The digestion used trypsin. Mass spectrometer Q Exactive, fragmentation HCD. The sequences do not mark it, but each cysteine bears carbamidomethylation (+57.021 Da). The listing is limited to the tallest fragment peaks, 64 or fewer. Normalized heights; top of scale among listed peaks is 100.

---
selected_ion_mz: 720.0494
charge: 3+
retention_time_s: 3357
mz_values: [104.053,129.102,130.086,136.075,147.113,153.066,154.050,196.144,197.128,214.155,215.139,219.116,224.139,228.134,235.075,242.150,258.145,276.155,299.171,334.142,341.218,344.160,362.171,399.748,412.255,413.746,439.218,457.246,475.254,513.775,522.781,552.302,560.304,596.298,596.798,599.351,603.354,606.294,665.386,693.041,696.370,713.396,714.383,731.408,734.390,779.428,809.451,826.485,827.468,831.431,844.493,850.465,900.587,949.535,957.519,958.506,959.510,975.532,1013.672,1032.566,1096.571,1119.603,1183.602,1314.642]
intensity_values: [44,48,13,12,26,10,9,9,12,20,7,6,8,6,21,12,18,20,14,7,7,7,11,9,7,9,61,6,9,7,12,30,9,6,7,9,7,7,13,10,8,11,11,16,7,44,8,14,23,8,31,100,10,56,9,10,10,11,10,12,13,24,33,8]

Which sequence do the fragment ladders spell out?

Since the precursor at m/z 720.0494 has charge 3+, its neutral mass is 2157.126 Da.

From the C-terminus, the y series, with water plus one proton (19.018) as its origin:
y1 147.113: +128.095 = K
y2 276.155: +129.042 = E
y3 439.218: +163.063 = Y
y4 552.302: +113.084 = L/I
y5 665.386: +113.084 = L/I
y6 779.428: +114.042 = N
y7 850.465: +71.037 = A
y8 949.535: +99.070 = V
y9 1096.571: +147.036 = M(+15.99)
y10 1183.602: +87.031 = S
y11 1314.642: +131.040 = M
What is left from the last y ion to MH+: 843.49 = a gap that this step does not resolve

b-ion ladder, read starting at the N-terminus, from a single proton (1.007):
b2 242.150: +241.143 = a gap consistent with L/I + Q
b 731.408: +489.258 = a gap that this step does not resolve
b 844.493: +113.085 = L/I
b 975.532: +131.039 = M

Together the steps give [gap 241.143][gap 489.258]LMSM(+15.99)VANLLYEK, with each open stretch written as its mass. L stands for leucine or isoleucine, which have the same mass.

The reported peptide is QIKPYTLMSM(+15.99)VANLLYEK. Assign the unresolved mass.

Gap 241.143 -> QI (241.143)
Gap 489.258 -> KPYT (489.259)
Total: 2157.121 Da calculated, 2157.126 Da from the precursor.

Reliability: 0.99
Explained peaks: immonium M at 104.05, y1-H2O at 129.10, y1-NH3 at 130.09, immonium Y at 136.08, y1 at 147.11, int(TL-H2O) at 197.13, a2 at 214.16, int(TL) at 215.14, b2-H2O at 224.14, int(NL) at 228.13, int(SM(+15.99)) at 235.08, b2 at 242.15, y2-H2O at 258.15, y2 at 276.16, int(ANL) at 299.17, int(SM(+15.99)V) at 334.14, int(NLL) at 341.22, int(PYT-H2O) at 344.16, int(PYT) at 362.17, int(ANLL) at 412.26, b7-H2O 2+ at 413.75, y3 at 439.22, int(PYTL) at 475.25, b9-H2O 2+ at 522.78, y4 at 552.30, b10-H2O 2+ at 596.30, b10-H2O 2+ isotope at 596.80, int(PYTLM) at 606.29, y5 at 665.39, b6-H2O at 713.40, b6 at 731.41, y6 at 779.43, b7-H2O at 826.49, b7-NH3 at 827.47, b7 at 844.49, y7 at 850.47, y8 at 949.54, b8-H2O at 957.52, b8-NH3 at 958.51, b8-NH3 isotope at 959.51, b8 at 975.53, y9-CH4SO at 1032.57, y9 at 1096.57, y10-CH4SO at 1119.60, y10 at 1183.60, y11 at 1314.64